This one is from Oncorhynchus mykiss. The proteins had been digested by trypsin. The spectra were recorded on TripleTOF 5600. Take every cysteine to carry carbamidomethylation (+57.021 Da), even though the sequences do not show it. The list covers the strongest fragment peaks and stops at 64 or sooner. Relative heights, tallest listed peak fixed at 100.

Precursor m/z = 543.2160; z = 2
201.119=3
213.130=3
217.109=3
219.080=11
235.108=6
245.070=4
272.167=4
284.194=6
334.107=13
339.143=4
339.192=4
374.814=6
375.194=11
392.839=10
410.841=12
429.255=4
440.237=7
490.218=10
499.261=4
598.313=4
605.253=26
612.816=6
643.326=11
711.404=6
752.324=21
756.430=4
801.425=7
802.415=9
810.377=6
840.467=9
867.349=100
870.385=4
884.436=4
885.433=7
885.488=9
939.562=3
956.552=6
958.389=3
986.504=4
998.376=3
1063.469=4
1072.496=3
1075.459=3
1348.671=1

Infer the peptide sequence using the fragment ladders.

Precursor at m/z 543.2160 and 2+, hence neutral mass 1084.417 Da.

The y series goes from the C-terminus, and its starting value is water plus a proton (19.018):
y 375.194: +356.176 = residues left unassigned
y 490.218: +115.024 = D
y 605.253: +115.035 = D
y 752.324: +147.071 = F
y 867.349: +115.025 = D
y 998.376: +131.027 = M
Gap between the last y ion and the whole peptide (MH+): 87.05 = S

b ions, from the N-terminus, starting at a proton (1.007):
b2 219.080: +218.073 = maybe A + M(+15.99), or M + S; order not shown
b3 334.107: +115.027 = D

What the steps support is SMDFDD(356.176 Da); they leave the rest open.

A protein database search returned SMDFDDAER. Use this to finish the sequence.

AER weighs 356.181, for the gap of 356.176.
Its calculated mass is 1084.413 Da, and the precursor gives 1084.417.

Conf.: 99%
Interpreted peaks: b_2 = 219.080, b_3 = 334.107, y_3 = 375.194, y_4 = 490.218, y_5 = 605.253, y_6 = 752.324, y_7 = 867.349, y_8 = 998.376